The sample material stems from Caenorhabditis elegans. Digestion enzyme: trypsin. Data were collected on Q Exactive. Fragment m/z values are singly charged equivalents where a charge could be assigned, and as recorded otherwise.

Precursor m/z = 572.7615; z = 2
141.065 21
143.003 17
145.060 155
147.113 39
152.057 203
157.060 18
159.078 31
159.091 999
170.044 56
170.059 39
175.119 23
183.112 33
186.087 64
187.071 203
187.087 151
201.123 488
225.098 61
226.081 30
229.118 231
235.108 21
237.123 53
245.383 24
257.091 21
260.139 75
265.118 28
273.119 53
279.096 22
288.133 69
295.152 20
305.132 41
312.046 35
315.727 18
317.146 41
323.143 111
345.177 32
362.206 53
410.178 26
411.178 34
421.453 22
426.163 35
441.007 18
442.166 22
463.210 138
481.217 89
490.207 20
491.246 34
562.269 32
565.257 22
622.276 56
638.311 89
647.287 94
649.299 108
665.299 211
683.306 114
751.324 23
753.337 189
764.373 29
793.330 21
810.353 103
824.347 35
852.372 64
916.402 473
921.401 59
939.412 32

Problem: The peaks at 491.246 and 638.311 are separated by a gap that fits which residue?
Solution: The gap comes to 147.065. The residue that fits is phenylalanine (F), residue mass 147.068.

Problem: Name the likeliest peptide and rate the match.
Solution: VEYDFEQSK
Confidence in the match: 99%

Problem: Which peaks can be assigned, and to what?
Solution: y1 at 147.113 | a2 at 201.123 | b2 at 229.118 | y4-H2O²⁺ at 237.123 | y3-NH3 at 345.177 | y3 at 362.206 | internal-YDF at 426.163 | y4 at 491.246 | y5 at 638.311 | y6 at 753.337 | y7 at 916.402